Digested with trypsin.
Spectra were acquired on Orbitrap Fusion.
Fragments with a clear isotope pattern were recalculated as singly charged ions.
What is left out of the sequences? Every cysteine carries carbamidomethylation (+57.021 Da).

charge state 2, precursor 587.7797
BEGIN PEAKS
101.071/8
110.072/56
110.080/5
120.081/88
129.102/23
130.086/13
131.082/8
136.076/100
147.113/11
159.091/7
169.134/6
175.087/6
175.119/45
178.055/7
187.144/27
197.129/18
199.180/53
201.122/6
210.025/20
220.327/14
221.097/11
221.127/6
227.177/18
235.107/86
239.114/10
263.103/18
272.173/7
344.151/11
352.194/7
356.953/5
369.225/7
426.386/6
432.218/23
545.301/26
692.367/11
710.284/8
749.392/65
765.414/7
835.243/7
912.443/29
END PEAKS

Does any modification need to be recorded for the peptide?
No, none.

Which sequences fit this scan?
DFYGFLAADR (confidence 99%)

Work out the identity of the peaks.
120.081 -> Imm-F, 136.076 -> Imm-Y, 175.119 -> y1, 235.107 -> a2, 263.103 -> b2, 344.151 -> y3-NH3, 432.218 -> y4, 545.301 -> y5, 692.367 -> y6, 749.392 -> y7, 912.443 -> y8

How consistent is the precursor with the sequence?
We calculate m/z 587.7800, so the error is -0.5 ppm.

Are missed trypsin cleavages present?
Missed sites: 0.

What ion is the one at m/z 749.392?
That's y7 at m/z 749.392, in other words the last 7 residues (GFLAADR), charge 1+.

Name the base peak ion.
Peak at m/z 136.076, assigned Imm-Y: the immonium ion of tyrosine.